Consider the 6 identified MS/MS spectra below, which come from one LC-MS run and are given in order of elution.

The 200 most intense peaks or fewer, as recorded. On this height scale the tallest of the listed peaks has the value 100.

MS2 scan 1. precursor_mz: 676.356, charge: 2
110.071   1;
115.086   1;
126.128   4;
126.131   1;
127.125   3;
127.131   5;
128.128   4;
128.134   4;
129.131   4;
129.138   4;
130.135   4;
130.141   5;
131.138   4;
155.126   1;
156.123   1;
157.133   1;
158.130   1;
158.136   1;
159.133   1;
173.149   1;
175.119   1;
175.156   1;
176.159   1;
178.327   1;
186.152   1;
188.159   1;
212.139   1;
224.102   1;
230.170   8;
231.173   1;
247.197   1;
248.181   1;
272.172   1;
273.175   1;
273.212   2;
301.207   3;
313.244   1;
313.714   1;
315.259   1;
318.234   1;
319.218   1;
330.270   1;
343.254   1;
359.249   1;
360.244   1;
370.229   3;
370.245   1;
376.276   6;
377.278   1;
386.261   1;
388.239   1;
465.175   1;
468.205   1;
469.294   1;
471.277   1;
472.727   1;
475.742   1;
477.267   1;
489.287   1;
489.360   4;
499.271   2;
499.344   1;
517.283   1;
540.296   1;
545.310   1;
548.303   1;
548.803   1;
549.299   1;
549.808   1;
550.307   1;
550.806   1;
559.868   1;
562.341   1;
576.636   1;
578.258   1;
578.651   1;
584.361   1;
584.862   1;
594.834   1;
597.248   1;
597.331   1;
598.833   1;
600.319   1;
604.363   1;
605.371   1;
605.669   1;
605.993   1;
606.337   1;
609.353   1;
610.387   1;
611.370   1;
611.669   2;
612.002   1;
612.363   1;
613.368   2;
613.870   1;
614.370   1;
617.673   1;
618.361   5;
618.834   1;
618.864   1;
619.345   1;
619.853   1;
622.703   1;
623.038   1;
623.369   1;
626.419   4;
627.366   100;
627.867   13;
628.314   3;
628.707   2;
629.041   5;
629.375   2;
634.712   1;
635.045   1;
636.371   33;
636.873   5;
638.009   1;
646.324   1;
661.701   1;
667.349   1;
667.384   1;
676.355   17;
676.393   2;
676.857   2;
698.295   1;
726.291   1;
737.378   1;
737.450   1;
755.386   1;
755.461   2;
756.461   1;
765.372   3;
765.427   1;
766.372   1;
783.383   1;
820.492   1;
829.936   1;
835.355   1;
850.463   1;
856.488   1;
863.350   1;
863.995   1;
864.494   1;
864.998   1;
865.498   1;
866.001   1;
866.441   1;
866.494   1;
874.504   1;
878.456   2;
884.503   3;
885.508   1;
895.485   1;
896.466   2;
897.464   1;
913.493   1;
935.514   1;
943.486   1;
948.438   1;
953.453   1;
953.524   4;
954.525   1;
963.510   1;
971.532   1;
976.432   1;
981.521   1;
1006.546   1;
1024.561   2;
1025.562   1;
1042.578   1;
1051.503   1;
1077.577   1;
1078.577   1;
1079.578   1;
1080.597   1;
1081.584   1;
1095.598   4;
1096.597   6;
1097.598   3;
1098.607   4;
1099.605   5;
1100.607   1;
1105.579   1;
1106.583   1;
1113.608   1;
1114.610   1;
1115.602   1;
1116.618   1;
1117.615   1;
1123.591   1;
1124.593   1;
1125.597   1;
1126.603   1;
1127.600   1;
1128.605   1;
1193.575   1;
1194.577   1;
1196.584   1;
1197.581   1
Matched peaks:
110.071  immonium H
126.128  tag reporter
126.131  tag reporter
127.125  tag reporter
127.131  tag reporter
128.128  tag reporter
128.134  tag reporter
129.131  tag reporter
129.138  tag reporter
130.135  tag reporter
130.141  tag reporter
131.138  tag reporter
230.170  whole tag
231.173  whole tag iso1
273.212  a1
301.207  b1
359.249  y1-NH3
370.229  b2-H3PO4
376.276  y1
377.278  y1 iso1
468.205  b2
477.267  y6-H3PO4++
489.360  y2
499.271  b3-H3PO4
597.248  b3
626.419  y3
627.366  parent-H3PO4++
627.867  parent-H3PO4++ iso1
628.314  b4-H3PO4
667.349  parent-H2O++
676.355  parent++
676.857  parent++ iso1
698.295  a4
726.291  b4
737.450  y4-H2O
755.461  y4
756.461  y4 iso1
765.372  b5-H3PO4
766.372  b5-H3PO4 iso1
835.355  a5
863.350  b5
878.456  b6-H3PO4
884.503  y5
885.508  y5 iso1
948.438  a6
953.524  y6-H3PO4
954.525  y6-H3PO4 iso1
976.432  b6
1051.503  y6
Candidate sequences:
1) [TMT6plex]-AS[Phospho]EEHLK[TMT6plex] (prob. 99%)
Intensity explained: 62%

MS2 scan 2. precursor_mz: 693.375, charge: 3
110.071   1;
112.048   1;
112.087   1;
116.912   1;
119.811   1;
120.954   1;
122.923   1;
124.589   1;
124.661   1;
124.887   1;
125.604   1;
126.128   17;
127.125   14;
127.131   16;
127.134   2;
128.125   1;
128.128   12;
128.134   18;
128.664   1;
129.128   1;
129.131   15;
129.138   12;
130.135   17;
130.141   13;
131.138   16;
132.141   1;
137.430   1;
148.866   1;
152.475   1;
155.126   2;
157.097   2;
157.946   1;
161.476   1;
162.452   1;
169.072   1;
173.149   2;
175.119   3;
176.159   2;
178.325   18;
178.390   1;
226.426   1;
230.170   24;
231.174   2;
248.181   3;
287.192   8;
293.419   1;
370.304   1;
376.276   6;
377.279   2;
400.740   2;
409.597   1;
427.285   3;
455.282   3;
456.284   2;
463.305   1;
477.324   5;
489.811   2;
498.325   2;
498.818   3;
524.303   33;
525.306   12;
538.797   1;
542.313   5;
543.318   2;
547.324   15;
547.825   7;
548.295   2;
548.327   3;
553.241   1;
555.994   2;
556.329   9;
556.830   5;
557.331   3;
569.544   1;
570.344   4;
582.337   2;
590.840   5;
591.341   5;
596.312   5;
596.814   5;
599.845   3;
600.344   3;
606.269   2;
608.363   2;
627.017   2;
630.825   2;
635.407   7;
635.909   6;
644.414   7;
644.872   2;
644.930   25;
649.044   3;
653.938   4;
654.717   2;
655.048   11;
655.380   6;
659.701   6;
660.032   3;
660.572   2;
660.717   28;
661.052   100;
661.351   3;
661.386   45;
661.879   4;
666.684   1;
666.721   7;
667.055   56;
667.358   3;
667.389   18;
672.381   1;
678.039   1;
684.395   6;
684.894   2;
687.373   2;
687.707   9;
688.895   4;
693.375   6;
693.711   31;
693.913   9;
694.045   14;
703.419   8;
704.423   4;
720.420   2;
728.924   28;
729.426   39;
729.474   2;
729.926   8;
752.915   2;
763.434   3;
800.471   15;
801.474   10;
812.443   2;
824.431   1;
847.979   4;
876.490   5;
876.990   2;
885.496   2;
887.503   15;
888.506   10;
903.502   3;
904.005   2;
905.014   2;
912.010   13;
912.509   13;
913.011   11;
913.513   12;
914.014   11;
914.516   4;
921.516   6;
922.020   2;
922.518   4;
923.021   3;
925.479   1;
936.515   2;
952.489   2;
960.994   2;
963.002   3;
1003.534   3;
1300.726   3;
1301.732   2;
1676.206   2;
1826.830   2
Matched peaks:
126.128  tag reporter
127.125  tag reporter
127.131  tag reporter
127.134  tag reporter
128.125  tag reporter
128.128  tag reporter
128.134  tag reporter
129.128  tag reporter
129.131  tag reporter
129.138  tag reporter
130.135  tag reporter
130.141  tag reporter
131.138  tag reporter
132.141  tag reporter iso1
230.170  whole tag
231.174  whole tag iso1
287.192  b1
376.276  y1
377.279  y1 iso1
400.740  y5++
427.285  a3
455.282  b3
477.324  y2
489.811  b6-H3PO4++
524.303  b4-H3PO4
525.306  b4-H3PO4 iso1
538.797  b6++
547.324  b7-H3PO4++
547.825  b7-H3PO4++ iso1
548.327  b7-H3PO4++ iso2
570.344  int(PK[TMT6plex]D)
590.840  b8-H3PO4++
591.341  b8-H3PO4++ iso1
596.312  b7++
596.814  b7++ iso1
630.825  b8-H2O++
660.717  parent-H3PO4+++
687.373  parent-H2O+++
687.707  parent-NH3+++
693.375  parent+++
703.419  y4
704.423  y4 iso1
728.924  y9++
729.426  y9++ iso1
729.926  y9++ iso2
763.434  y10-H3PO4++
800.471  y5
801.474  y5 iso1
887.503  y6
888.506  y6 iso1
Candidate sequences:
1) [TMT6plex]-GPAS[Phospho]PK[TMT6plex]DSPPETK[TMT6plex] (prob. 99%)
Intensity explained: 44%

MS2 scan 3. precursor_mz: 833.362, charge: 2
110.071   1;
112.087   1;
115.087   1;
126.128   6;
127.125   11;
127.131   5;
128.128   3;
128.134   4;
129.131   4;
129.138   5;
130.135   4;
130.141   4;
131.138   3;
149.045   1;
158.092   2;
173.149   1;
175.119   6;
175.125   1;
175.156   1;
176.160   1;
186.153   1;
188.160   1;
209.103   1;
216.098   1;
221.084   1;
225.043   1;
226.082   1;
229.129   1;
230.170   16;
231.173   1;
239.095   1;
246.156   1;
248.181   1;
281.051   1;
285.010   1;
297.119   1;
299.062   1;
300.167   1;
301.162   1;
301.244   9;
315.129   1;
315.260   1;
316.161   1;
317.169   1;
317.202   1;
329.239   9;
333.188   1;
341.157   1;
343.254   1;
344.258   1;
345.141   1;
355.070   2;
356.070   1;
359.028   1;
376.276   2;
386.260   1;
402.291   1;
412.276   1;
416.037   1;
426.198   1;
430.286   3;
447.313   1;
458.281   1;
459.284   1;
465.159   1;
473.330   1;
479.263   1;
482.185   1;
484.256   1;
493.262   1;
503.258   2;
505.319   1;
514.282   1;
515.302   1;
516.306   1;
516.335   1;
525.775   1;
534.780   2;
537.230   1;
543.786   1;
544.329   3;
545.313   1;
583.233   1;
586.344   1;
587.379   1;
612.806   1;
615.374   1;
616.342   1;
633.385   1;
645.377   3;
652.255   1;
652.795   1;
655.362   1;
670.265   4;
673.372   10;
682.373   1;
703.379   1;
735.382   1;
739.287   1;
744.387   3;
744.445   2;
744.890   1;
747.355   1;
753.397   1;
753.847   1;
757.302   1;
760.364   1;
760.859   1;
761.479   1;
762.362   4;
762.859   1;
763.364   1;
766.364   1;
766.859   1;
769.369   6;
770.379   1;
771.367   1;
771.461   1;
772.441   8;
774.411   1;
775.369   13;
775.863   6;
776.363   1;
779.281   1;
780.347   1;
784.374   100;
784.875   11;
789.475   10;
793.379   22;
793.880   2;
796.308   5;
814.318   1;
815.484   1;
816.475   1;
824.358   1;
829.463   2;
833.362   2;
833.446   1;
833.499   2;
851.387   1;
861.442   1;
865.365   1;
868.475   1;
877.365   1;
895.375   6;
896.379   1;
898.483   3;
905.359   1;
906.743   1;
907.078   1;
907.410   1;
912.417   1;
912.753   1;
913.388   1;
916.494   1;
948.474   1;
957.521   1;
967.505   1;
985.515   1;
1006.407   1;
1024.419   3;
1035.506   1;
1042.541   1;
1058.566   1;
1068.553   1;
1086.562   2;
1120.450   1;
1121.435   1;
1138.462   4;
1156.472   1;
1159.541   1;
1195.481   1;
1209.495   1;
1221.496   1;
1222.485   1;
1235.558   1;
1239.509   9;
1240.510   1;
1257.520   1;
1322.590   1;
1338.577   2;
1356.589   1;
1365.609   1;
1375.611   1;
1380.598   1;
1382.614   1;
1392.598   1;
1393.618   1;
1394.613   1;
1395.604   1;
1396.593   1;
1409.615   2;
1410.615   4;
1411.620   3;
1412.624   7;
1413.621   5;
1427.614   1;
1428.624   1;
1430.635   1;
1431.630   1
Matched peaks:
112.087  immonium R-NH3
126.128  tag reporter
127.125  tag reporter
127.131  tag reporter
128.128  tag reporter
128.134  tag reporter
129.131  tag reporter
129.138  tag reporter
130.135  tag reporter
130.141  tag reporter
131.138  tag reporter
158.092  y1-NH3
175.119  y1
216.098  int(TN)
229.129  y2-NH3
230.170  whole tag
231.173  whole tag iso1
246.156  y2
301.244  a1
316.161  y3-NH3
329.239  b1
333.188  y3
345.141  int(TNE)
402.291  a2
412.276  b2-H2O
430.286  b2
465.159  y4-NH3
482.185  y4
516.335  a3
544.329  b3
583.233  y5
645.377  a4
652.255  y6-H2O
655.362  b4-H2O
670.265  y6
673.372  b4
739.287  y7-H3PO4
744.445  a5
772.441  b5
784.374  parent-H3PO4++
784.875  parent-H3PO4++ iso1
796.308  y8-H3PO4
824.358  parent-H2O++
829.463  b6
833.362  parent++
895.375  y9-H3PO4
896.379  y9-H3PO4 iso1
898.483  b7-H3PO4
985.515  b8-H3PO4
1024.419  y10-H3PO4
1086.562  b9-H3PO4
1138.462  y11-H3PO4
1235.558  b10-H3PO4
1239.509  y12-H3PO4
1240.510  y12-H3PO4 iso1
1322.590  b11-H3PO4
1393.618  b12-H3PO4
1394.613  b12-H3PO4 iso1
1395.604  b12-H3PO4 iso2
Candidate sequences:
1) [TMT6plex]-VTNEVGS[Phospho]STC[Methylthio]SAR (prob. 95%)
Intensity explained: 62%

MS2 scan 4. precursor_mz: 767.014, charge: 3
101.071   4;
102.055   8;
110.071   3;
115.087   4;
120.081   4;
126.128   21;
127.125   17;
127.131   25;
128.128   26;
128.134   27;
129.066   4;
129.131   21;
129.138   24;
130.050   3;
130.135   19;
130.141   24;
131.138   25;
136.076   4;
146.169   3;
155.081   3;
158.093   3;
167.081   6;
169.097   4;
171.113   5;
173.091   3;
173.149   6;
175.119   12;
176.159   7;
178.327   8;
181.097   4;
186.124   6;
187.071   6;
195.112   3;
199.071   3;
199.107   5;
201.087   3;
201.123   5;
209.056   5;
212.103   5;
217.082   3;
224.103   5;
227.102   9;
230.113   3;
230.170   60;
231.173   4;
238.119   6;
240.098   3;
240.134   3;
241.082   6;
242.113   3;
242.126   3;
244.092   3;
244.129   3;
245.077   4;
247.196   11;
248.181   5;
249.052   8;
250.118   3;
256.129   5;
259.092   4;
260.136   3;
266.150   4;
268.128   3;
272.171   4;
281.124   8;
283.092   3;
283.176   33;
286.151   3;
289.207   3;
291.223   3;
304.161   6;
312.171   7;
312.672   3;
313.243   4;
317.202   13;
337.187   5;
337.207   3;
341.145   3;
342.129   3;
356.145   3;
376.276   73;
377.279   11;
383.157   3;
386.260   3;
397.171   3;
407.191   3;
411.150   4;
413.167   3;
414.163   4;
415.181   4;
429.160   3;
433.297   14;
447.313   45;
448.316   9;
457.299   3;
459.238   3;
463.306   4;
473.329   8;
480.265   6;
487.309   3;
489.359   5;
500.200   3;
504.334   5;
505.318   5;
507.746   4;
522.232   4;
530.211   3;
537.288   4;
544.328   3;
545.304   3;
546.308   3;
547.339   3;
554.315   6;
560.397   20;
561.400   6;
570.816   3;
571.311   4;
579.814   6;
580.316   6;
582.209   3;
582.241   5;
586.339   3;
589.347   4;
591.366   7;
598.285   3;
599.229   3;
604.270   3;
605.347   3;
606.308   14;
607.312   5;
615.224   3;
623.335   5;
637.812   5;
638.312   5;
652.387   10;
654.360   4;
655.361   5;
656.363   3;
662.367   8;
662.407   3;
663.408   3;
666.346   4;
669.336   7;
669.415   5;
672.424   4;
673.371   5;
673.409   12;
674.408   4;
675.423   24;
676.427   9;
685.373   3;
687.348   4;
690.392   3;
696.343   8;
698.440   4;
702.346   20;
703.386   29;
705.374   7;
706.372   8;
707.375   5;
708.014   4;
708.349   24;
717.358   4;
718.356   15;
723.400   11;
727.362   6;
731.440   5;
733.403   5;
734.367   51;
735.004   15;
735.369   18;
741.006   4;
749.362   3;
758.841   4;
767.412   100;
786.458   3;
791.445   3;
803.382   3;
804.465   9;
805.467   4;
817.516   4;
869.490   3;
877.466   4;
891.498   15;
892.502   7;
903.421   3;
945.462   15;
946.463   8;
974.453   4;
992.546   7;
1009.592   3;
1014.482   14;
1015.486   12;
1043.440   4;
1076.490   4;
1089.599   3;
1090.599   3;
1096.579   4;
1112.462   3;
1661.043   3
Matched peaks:
101.071  immonium Q
102.055  immonium E
126.128  tag reporter
127.125  tag reporter
127.131  tag reporter
128.128  tag reporter
128.134  tag reporter
129.131  tag reporter
129.138  tag reporter
130.135  tag reporter
130.141  tag reporter
131.138  tag reporter
136.076  immonium Y
230.170  whole tag
231.173  whole tag iso1
289.207  a1
317.202  b1
376.276  y1
377.279  y1 iso1
415.181  int(PTSE)
447.313  y2
448.316  y2 iso1
480.265  b2
530.211  int(PTSED)
537.288  b3
545.304  y8++
560.397  y3
561.400  y3 iso1
579.814  y9-H3PO4++
580.316  y9-H3PO4++ iso1
606.308  b4-H3PO4
607.312  b4-H3PO4 iso1
675.423  y4
676.427  y4 iso1
786.458  y5-H2O
804.465  y5
805.467  y5 iso1
891.498  y6
892.502  y6 iso1
945.462  b7-H3PO4
946.463  b7-H3PO4 iso1
992.546  y7
1043.440  b7
1089.599  y8
1090.599  y8 iso1
1112.462  b8-H3PO4
Candidate sequences:
1) [TMT6plex]-SYGS[Phospho]QPNS[Phospho]PTSEDLAK[TMT6plex] (prob. 98%)
Intensity explained: 40%

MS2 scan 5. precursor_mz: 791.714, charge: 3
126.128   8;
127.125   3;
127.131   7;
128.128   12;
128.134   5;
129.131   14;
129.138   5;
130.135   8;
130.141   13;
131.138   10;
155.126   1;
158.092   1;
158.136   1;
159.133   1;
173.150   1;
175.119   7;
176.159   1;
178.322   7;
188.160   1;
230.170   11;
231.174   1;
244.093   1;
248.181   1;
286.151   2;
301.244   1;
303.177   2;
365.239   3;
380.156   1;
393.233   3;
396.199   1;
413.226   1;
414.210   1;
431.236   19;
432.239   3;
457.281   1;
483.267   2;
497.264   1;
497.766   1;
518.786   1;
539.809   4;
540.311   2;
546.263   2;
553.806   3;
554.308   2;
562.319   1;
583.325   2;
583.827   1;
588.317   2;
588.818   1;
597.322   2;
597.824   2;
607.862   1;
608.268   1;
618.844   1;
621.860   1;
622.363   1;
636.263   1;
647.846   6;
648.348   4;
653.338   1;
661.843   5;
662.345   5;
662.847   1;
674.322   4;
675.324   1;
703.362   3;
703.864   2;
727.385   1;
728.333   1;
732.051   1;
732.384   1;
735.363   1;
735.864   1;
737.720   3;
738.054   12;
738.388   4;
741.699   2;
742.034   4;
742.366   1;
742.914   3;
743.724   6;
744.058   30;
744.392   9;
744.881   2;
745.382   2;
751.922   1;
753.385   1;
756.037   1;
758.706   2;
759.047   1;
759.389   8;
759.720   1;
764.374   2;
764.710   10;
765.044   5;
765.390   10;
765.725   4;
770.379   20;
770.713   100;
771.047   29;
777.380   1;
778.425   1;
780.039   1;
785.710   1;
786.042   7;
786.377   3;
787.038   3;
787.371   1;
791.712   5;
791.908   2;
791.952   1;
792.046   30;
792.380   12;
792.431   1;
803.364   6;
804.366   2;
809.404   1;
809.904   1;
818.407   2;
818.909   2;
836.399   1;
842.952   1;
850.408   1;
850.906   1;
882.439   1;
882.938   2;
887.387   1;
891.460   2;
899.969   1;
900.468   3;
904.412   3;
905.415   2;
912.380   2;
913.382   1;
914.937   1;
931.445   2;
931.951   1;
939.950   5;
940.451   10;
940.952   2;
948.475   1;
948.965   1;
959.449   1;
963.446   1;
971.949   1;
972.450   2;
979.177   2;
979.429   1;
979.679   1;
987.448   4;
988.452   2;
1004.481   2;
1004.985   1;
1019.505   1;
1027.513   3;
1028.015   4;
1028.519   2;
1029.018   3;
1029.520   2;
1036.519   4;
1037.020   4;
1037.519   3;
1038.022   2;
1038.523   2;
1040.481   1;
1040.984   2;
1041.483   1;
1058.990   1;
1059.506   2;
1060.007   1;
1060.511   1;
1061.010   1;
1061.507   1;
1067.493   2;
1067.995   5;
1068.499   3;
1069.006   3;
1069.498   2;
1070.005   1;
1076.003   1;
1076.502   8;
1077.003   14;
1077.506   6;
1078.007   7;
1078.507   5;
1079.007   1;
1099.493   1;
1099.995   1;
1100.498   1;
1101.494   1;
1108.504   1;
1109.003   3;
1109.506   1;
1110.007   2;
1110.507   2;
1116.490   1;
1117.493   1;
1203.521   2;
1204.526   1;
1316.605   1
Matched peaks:
126.128  tag reporter
127.125  tag reporter
127.131  tag reporter
128.128  tag reporter
128.134  tag reporter
129.131  tag reporter
129.138  tag reporter
130.135  tag reporter
130.141  tag reporter
131.138  tag reporter
158.092  y1-NH3
175.119  y1
230.170  whole tag
231.174  whole tag iso1
286.151  y2-NH3
303.177  y2
365.239  a1
393.233  b1
413.226  y3-H2O
414.210  y3-NH3
431.236  y3
432.239  y3 iso1
497.264  b3++
497.766  b3++ iso1
546.263  y4
553.806  b4++
554.308  b4++ iso1
588.317  b5-H2O++
588.818  b5-H2O++ iso1
597.322  b5++
597.824  b5++ iso1
608.268  a2
636.263  b2
661.843  b6++
662.345  b6++ iso1
662.847  b6++ iso2
674.322  y5
675.324  y5 iso1
735.363  b7++
735.864  b7++ iso1
770.379  parent-CH4SO+++
785.710  parent-H2O+++
786.042  parent-NH3+++
786.377  parent-NH3+++ iso1
791.712  parent+++
803.364  y6
804.366  y6 iso1
850.408  b9++
850.906  b9++ iso1
887.387  y7-NH3
904.412  y7
905.415  y7 iso1
971.949  b11++
972.450  b11++ iso1
987.448  y8-CH4SO
988.452  y8-CH4SO iso1
1116.490  y9-CH4SO
1117.493  y9-CH4SO iso1
1203.521  y10-CH4SO
1204.526  y10-CH4SO iso1
1316.605  y11-CH4SO
Candidate sequences:
1) [TMT6plex]-YY[Phospho]K[TMT6plex]LSEM[Oxidation]TEQDQQR (prob. 95%)
Intensity explained: 32%

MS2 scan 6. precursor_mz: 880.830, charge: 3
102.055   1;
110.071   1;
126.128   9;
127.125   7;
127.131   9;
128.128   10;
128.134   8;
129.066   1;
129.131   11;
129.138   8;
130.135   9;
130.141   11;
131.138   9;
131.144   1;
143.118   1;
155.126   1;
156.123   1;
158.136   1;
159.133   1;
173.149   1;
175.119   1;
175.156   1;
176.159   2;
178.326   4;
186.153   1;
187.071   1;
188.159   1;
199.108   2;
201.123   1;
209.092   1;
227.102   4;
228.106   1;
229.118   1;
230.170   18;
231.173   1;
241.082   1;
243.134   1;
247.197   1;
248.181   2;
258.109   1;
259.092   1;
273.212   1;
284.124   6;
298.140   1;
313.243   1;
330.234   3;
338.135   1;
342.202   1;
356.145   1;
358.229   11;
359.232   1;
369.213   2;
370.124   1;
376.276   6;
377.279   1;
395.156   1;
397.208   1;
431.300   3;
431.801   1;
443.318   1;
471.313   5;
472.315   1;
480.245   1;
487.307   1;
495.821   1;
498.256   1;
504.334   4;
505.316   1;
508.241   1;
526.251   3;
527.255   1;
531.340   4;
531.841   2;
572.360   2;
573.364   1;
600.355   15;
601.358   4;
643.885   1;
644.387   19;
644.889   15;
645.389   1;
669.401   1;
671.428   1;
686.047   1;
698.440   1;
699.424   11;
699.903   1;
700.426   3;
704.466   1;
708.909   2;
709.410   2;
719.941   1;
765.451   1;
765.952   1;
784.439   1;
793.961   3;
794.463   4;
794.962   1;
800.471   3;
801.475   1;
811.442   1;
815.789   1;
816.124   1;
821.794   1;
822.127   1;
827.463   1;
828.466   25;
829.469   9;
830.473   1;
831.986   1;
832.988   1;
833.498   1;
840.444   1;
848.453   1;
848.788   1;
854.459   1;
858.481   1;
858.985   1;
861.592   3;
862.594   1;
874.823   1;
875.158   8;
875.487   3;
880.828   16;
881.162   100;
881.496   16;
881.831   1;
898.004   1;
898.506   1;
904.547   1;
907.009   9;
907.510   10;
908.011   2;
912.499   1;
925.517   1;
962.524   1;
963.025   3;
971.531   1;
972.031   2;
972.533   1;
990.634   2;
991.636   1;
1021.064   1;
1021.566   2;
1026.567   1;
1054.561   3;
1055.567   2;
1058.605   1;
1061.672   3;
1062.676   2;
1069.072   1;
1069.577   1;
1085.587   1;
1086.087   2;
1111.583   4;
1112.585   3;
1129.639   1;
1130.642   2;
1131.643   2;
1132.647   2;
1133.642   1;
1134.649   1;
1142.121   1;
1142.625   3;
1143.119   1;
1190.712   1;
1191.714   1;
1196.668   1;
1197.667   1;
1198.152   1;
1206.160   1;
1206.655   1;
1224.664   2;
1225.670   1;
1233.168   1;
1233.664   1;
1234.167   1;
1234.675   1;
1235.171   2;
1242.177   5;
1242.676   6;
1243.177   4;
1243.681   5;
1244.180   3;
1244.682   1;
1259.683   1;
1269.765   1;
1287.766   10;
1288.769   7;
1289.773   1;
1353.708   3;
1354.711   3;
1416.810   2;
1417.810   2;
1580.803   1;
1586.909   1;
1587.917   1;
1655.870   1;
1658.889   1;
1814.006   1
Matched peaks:
102.055  immonium E
126.128  tag reporter
127.125  tag reporter
127.131  tag reporter
128.128  tag reporter
128.134  tag reporter
129.131  tag reporter
129.138  tag reporter
130.135  tag reporter
130.141  tag reporter
131.138  tag reporter
131.144  tag reporter
187.071  int(EG)
199.108  int(EP-CO)
201.123  int(EV-CO)
209.092  int(EP-H2O)
227.102  int(EP)
228.106  int(EP) iso1
229.118  int(EV)
230.170  whole tag
231.173  whole tag iso1
243.134  int(LE)
284.124  int(PEG)
298.140  int(PEA)
330.234  a1
338.135  int(EPE-H2O)
342.202  int(LEV)
356.145  int(EPE)
358.229  b1
359.232  b1 iso1
376.276  y1
377.279  y1 iso1
397.208  int(PEGL)
431.300  y3++
431.801  y3++ iso1
443.318  a2
471.313  b2
472.315  b2 iso1
487.307  y2-NH3
495.821  y4++
504.334  y2
526.251  int(PEGLE)
527.255  int(PEGLE) iso1
531.340  y5++
531.841  y5++ iso1
572.360  a3
573.364  a3 iso1
600.355  b3
601.358  b3 iso1
644.387  y7++
644.889  y7++ iso1
645.389  y7++ iso2
671.428  a4
699.424  b4
699.903  y8-H2O++
700.426  b4 iso1
708.909  y8++
709.410  y8++ iso1
765.451  y9++
765.952  y9++ iso1
784.439  int(PEAEK[TMT6plex])
793.961  y10++
794.463  y10++ iso1
794.962  y10++ iso2
800.471  a5
801.475  a5 iso1
811.442  b5-NH3
828.466  b5
829.469  b5 iso1
830.473  b5 iso2
858.481  y11++
858.985  y11++ iso1
861.592  y3
862.594  y3 iso1
874.823  parent-H2O+++
875.158  parent-NH3+++
875.487  parent-NH3+++ iso1
880.828  parent+++
898.004  y12-H2O++
898.506  y12-H2O++ iso1
907.009  y12++
907.510  y12++ iso1
908.011  y12++ iso2
912.499  int(PEAEK[TMT6plex]Q)
925.517  b6
962.524  y13-H2O++
963.025  y13-NH3++
971.531  y13++
972.031  y13++ iso1
972.533  y13++ iso2
990.634  y4
991.636  y4 iso1
1021.064  y14++
1021.566  y14++ iso1
1026.567  a7
1054.561  b7
1055.567  b7 iso1
1061.672  y5
1062.676  y5 iso1
1069.072  b15++
1085.587  y15++
1111.583  b8
1112.585  b8 iso1
1142.121  y16++
1190.712  y6
1191.714  y6 iso1
1196.668  a9
1197.667  a9 iso1
1206.655  b9-H2O
1224.664  b9
1225.670  b9 iso1
1269.765  y7-H2O
1287.766  y7
1288.769  y7 iso1
1289.773  y7 iso2
1353.708  b10
1354.711  b10 iso1
1416.810  y8
1417.810  y8 iso1
1586.909  y10
1587.917  y10 iso1
Candidate sequences:
1) [TMT6plex]-QLEVEPEGLEPEAEK[TMT6plex]QK[TMT6plex] (prob. 99%)
Intensity explained: 68%

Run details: The sample was prepared from Mus musculus. Recorded for this sample: strain: C57BL/6J; material: quadriceps muscle; extract: TiO2 phosphopeptide enrichment (acetyl-lysine flow-through); sex: male; mixed groups: young, aged, aged + Corylin, pooled reference. Protease used: trypsin. Instrument for these spectra: Orbitrap Fusion Lumos.